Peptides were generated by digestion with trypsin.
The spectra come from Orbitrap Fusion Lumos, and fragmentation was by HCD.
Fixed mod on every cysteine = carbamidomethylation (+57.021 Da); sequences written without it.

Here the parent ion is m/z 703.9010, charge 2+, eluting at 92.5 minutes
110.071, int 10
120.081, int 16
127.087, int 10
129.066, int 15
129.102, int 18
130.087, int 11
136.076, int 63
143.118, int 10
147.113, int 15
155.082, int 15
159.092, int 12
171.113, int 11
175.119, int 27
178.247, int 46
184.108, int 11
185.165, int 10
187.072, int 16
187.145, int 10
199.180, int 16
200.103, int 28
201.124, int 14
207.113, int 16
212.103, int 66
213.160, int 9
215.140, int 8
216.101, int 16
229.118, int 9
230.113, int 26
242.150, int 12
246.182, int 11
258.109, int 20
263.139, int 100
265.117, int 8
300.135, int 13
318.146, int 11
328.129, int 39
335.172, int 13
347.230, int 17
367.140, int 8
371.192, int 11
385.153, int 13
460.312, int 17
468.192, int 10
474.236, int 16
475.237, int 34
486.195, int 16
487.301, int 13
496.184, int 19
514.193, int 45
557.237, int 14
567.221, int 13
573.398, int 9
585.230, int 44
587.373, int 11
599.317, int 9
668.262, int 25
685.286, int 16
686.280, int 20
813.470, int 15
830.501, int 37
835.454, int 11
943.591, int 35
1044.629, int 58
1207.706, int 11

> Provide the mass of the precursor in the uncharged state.
The neutral mass is 1405.787 Da, from (m/z − 1.00728) × 2.

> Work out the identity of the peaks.
y1	147.11
y2	246.18
y3	347.23
y4	460.31
y5	573.40
y7	830.50
y8	943.59
y9	1044.63
y10	1207.71
b2	129.07
b3	200.10
y1-H2O	129.10
y1-NH3	130.09
y7-NH3	813.47
LQE internal	371.19
imm. Y	136.08

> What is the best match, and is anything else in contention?
GAAYTLQEILTVK, 0.99